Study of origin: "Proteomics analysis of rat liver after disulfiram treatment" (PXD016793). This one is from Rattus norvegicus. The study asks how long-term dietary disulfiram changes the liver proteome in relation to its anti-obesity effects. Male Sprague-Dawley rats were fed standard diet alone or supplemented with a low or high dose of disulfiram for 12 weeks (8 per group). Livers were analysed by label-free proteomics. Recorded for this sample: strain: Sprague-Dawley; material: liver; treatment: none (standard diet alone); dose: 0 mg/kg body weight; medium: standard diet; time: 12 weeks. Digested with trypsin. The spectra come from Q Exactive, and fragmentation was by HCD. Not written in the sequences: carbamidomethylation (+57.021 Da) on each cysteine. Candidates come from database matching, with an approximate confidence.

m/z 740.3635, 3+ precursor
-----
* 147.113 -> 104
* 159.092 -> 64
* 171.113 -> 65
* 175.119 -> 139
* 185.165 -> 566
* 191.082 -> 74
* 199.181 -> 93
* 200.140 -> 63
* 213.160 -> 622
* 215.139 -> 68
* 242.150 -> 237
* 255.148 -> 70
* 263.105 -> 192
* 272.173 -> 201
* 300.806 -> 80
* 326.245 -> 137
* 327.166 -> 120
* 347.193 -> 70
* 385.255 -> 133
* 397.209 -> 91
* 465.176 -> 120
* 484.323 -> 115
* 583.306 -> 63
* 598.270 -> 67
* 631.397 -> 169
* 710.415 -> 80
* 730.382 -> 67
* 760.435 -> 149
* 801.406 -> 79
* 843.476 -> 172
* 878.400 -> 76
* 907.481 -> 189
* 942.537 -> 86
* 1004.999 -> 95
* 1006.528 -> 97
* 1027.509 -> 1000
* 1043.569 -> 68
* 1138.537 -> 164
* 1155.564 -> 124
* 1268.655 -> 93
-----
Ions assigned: [(175.12, "y1"), (255.15, "y2-NH3"), (272.17, "y2"), (385.26, "y3"), (484.32, "y4"), (598.27, "b11-H2O++"), (631.40, "y5"), (760.44, "y6"), (843.48, "y7-CH4SO"), (878.40, "b8"), (907.48, "y7"), (942.54, "y8-CH4SO"), (1006.53, "y8")]
Proposed sequence: [Gln->pyro-Glu]-QSGVKEEHSFTVM[Oxidation]EFVLPR
ID confidence: 99%
PTMs: cyclisation to pyroglutamate on the N-terminus and oxidation on M13 | Molecular formula: C99H151N25O31S | Theoretical neutral mass: 2218.0729 Da | Precursor error: -1.9 ppm | Explained intensity: 27% | Backbone bonds with an ion: 9 of 18 | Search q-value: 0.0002
Another precursor seems to contribute: VLIQPEAFSVYSK (2+, m/z 740.91): y1 147.11, b2 213.16, b3 326.25, y3 397.21, y5 583.31, y9 1027.51, y10 1155.56, y11 1268.66